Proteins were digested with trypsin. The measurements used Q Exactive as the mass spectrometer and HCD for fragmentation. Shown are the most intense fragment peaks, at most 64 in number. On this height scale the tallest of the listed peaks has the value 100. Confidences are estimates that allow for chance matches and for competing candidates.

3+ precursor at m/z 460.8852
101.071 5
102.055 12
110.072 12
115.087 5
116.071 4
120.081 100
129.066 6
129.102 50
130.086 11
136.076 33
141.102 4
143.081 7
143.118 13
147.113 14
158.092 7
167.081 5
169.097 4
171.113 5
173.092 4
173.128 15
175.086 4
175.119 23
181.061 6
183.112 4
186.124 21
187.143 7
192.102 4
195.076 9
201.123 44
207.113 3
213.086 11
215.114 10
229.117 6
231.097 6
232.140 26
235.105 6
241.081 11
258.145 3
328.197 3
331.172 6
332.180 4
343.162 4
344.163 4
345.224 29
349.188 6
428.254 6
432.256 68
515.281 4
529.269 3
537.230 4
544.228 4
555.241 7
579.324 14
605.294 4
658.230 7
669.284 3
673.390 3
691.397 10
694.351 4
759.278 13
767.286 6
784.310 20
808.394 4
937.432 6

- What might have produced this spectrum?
  - EEGKENDFSLGR | 99%

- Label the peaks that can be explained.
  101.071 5 ?
102.055 12 a1
110.072 12 ?
115.087 5 ?
116.071 4 ?
120.081 100 immonium F
129.066 6 ?
129.102 50 ?
130.086 11 ?
136.076 33 ?
141.102 4 ?
143.081 7 ?
143.118 13 internal LG-CO
147.113 14 ?
158.092 7 y1-NH3
167.081 5 ?
169.097 4 ?
171.113 5 internal LG
173.092 4 ?
173.128 15 internal SL-CO
175.086 4 ?
175.119 23 y1
181.061 6 ?
183.112 4 internal SL-H2O
186.124 21 internal GK
187.143 7 ?
192.102 4 ?
195.076 9 ?
201.123 44 internal SL
207.113 3 ?
213.086 11 ?
215.114 10 y2-NH3
229.117 6 ?
231.097 6 a2
232.140 26 y2
235.105 6 ?
241.081 11 b2-H2O
258.145 3 internal KE
328.197 3 y3-NH3
331.172 6 ?
332.180 4 ?
343.162 4 ?
344.163 4 ?
345.224 29 y3
349.188 6 ?
428.254 6 ?
432.256 68 y4
515.281 4 ?
529.269 3 ?
537.230 4 ?
544.228 4 ?
555.241 7 b5-H2O
579.324 14 y5
605.294 4 ?
658.230 7 ?
669.284 3 b6-H2O
673.390 3 ?
691.397 10 ?
694.351 4 y6
759.278 13 ?
767.286 6 ?
784.310 20 b7-H2O
808.394 4 y7
937.432 6 y8

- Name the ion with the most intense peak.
  m/z 120.081 is due to immonium F, that is, the immonium ion of phenylalanine.

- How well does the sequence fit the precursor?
  The calculated m/z comes out at 460.8845, for an error of +1.5 ppm.